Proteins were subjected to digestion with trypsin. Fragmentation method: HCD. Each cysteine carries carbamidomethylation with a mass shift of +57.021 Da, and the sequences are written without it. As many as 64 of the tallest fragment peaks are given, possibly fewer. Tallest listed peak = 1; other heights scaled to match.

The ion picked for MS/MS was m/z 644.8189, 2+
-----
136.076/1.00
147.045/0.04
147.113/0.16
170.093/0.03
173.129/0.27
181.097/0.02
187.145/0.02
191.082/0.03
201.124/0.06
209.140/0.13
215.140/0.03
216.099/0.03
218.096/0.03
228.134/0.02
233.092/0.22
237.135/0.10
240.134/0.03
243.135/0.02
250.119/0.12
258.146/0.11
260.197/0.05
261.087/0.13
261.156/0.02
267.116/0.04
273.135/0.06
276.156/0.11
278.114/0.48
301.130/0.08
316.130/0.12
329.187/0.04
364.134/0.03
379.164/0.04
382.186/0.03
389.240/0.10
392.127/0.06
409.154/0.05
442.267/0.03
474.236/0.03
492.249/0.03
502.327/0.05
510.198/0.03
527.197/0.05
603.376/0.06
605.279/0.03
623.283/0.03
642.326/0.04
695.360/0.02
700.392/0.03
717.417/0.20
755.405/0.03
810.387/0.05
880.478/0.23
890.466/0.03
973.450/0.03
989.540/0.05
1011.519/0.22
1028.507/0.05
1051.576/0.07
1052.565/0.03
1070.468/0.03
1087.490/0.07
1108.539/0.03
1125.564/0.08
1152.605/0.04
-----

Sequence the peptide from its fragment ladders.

At charge 2+, a precursor m/z of 644.8189 gives a neutral mass of 1287.623 Da.

Reading the y ions from the C-terminus, with water plus a proton (19.018) as the start:
y1 147.113: +128.095 = K
y2 276.156: +129.043 = E
y3 389.240: +113.084 = L/I
y4 502.327: +113.087 = L/I
y5 603.376: +101.049 = T
y6 717.417: +114.041 = N
y7 880.478: +163.061 = Y
y8 1011.519: +131.041 = M
y9 1125.564: +114.045 = N
Delta (MH+ - last y): 163.07 = Y

b series (read from the N-terminus; start 1.007, a proton):
b2 278.114: +277.107 = possibly N + Y (order not shown)
b3 409.154: +131.040 = M

Sequence matched: YNMYNTLIEK (theoretical mass 1287.617 Da). The masses do not tell L from I, so that choice is not read from the ladders.

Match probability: 0.99
Labelled peaks:
| m/z | ion |
|---|---|
| 136.076 | immonium Y |
| 147.113 | y1 |
| 187.145 | int(TL-CO) |
| 215.140 | int(TL) |
| 216.099 | int(NT) |
| 243.135 | int(IE) |
| 250.119 | a2 |
| 258.146 | y2-H2O |
| 261.087 | b2-NH3 |
| 276.156 | y2 |
| 278.114 | b2 |
| 379.164 | int(YNT) |
| 389.240 | y3 |
| 392.127 | b3-NH3 |
| 409.154 | b3 |
| 442.267 | int(NTLI) |
| 492.249 | int(YNTL) |
| 502.327 | y4 |
| 603.376 | y5 |
| 700.392 | y6-NH3 |
| 717.417 | y6 |
| 880.478 | y7 |
| 1011.519 | y8 |
| 1108.539 | y9-NH3 |
| 1125.564 | y9 |
Looks chimeric with: HYVLEIMEQK (2+, m/z 645.33): b2 301.130, b5 642.326, b6 755.405, y7 890.466, y8 989.540, y9 1152.605